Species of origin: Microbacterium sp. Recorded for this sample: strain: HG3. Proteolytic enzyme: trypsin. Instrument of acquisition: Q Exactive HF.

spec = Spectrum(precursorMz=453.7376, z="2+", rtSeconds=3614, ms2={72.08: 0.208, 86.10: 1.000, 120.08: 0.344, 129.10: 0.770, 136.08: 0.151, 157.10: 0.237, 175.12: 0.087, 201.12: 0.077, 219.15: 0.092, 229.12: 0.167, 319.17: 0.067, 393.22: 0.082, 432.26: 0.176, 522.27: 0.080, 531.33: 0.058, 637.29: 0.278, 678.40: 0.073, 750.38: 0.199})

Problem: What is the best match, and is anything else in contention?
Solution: GVLDEFAR
Estimated confidence: very high, 99%
Close rivals: none

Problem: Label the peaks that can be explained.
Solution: 72.08 is V immonium, 86.10 is L/I immonium, 120.08 is F immonium, 129.10 is a2+, 157.10 is b2+, 175.12 is y1+, 393.22 is y3+, 522.27 is y4+, 637.29 is y5+, 750.38 is y6+
Likely interfering peptide: IDFVLGSR, 2+, precursor 453.76. Ions: 229.12 is b2+, 319.17 is y3+, 432.26 is y4+, 531.33 is y5+, 678.40 is y6+